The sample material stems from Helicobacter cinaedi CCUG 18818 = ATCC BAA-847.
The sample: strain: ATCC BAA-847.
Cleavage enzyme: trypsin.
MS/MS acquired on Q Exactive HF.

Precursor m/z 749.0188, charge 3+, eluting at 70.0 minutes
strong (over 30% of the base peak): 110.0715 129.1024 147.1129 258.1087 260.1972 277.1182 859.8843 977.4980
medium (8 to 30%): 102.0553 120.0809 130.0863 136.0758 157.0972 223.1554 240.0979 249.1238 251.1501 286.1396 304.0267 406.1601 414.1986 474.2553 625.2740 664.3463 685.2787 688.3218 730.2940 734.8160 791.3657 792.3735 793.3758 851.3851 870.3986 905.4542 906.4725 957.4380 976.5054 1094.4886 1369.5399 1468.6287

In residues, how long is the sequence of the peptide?
19 residues.

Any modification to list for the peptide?
Yes. Modification entry: carbamidomethylation on C9 and carbamidomethylation on C14.

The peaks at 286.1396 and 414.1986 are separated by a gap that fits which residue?
Here the gap is 128.0590, a match for glutamine (Q) with its residue mass of 128.0586.

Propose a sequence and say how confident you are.
GVEQIHIVC(+57.02)DHSAC(+57.02)SYELK (confident, 99%)

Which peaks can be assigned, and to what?
147.1129	y1 +K
260.1972	y2 +L
870.3986	y7
957.4380	y8 +S
1094.4886	y9 +H
1369.5399	y11 +C(+57.02)D
685.2787	y11^2
1468.6287	y12 +V
734.8160	y12^2
791.3657	y13^2 +I
859.8843	y14^2 +H
157.0972	b2 +GV
286.1396	b3 +E
414.1986	b4 +Q
664.3463	b6 +IH
688.3218	b12^2
130.0863	y1-NH3
851.3851	y14-NH3^2
129.1024	a2
223.1554	int. IH-CO
240.0979	int. EQ-H2O
251.1501	int. IH
258.1087	int. EQ
102.0553	immonium E
110.0715	immonium H
136.0758	immonium Y

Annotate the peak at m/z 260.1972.
The ion observed at m/z 260.1972 is y2. It represents the last 2 residues (LK), charge 1+.

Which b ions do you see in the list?
b2, b3, b4, b6 and b12.

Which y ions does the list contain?
y1, y2, y7, y8, y9, y11, y12, y13 and y14.